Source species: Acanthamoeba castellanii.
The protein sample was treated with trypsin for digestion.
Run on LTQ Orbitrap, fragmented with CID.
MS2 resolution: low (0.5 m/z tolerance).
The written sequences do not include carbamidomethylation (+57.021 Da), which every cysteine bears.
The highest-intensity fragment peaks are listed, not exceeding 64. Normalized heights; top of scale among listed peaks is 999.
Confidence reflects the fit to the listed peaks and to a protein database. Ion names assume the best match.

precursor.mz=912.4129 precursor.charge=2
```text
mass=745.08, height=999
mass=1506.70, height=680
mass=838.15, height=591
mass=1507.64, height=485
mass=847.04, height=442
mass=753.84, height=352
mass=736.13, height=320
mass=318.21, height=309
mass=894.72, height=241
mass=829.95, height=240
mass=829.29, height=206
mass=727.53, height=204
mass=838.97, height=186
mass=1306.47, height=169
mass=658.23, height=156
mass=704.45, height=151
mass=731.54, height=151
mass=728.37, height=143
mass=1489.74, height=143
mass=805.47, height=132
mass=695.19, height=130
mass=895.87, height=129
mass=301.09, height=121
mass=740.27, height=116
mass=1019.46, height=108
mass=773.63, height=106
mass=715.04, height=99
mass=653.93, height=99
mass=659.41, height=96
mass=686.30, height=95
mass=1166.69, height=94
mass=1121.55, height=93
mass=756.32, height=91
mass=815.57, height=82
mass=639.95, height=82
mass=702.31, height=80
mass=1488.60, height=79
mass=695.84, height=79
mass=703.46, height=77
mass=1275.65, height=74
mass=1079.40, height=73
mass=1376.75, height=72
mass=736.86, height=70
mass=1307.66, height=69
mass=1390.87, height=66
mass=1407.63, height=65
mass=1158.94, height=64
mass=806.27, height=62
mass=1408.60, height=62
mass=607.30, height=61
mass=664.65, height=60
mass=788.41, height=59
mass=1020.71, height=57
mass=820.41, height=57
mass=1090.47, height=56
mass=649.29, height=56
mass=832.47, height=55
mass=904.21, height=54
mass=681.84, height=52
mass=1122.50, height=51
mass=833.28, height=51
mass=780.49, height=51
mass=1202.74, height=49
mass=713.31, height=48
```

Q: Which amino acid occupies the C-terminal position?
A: The residue is leucine or isoleucine (L/I).

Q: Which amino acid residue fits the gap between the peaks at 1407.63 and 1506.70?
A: gap=99.07; residue=valine (V); residue mass=99.07

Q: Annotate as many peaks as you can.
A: {"y2 +WL": 318.21, "y9": 1019.46, "y10 +F": 1166.69, "y14²⁺": 832.47, "b5": 658.23, "b6 +F": 805.47, "b9 +SND": 1121.55, "b11 +GQ": 1306.47, "b11²⁺": 653.93, "b12 +T": 1407.63, "b12²⁺": 704.45, "b13 +V": 1506.70, "b13²⁺": 753.84, "b14²⁺ +W": 847.04, "y6-NH3": 686.30, "b6-NH3": 788.41, "b13-H2O": 1488.60, "b13-NH3": 1489.74, "b9+i": 1122.50, "b11+i": 1307.66, "b12+i": 1408.60, "b13+i": 1507.64}

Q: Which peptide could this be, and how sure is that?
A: CHNFVFSNDGQTVWL
Conf.: 0.99
Other candidates: nothing close

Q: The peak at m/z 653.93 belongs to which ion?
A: m/z 653.93 is due to b11²⁺, that is, the first 11 residues (CHNFVFSNDGQ), charge 2+.

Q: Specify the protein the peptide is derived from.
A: Leucine-binding protein domain-containing protein (ACA1_279470, L8H749), residues 176 to 190.